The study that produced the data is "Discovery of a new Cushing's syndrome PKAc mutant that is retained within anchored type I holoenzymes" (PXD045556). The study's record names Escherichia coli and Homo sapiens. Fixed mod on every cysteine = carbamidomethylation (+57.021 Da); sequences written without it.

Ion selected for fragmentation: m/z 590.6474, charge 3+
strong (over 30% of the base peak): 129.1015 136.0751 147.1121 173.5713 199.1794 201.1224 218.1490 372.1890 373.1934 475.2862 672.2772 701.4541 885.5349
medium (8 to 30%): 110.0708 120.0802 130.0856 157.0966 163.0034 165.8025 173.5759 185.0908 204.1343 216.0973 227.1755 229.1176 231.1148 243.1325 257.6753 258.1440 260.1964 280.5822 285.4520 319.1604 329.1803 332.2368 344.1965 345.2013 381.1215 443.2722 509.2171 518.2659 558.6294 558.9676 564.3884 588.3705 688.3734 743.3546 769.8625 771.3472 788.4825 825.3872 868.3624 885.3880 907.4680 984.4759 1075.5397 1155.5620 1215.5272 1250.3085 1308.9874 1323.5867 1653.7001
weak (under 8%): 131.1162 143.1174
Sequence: KYGCYVNPSLISQLK (0.99)
PTMs: only the fixed ones; Share of listed intensity explained: 40%; Backbone bonds with an ion: 10 of 14; Measured neutral mass: 1768.920 Da; Residues the ladder does not order: K1-C4, S12-Q13
Identified fragments:
147.1121  y1
260.1964  y2
475.2862  y4
588.3705  y5
701.4541  y6
788.4825  y7
885.5349  y8
443.2722  y8(2+)
509.2171  b4
672.2772  b5
771.3472  b6
885.3880  b7
129.1015  y1-18
130.0856  y1-17
868.3624  b7-17
743.3546  a6
329.1803  internal-ISQ
381.1215  internal-YGC
136.0751  immonium Y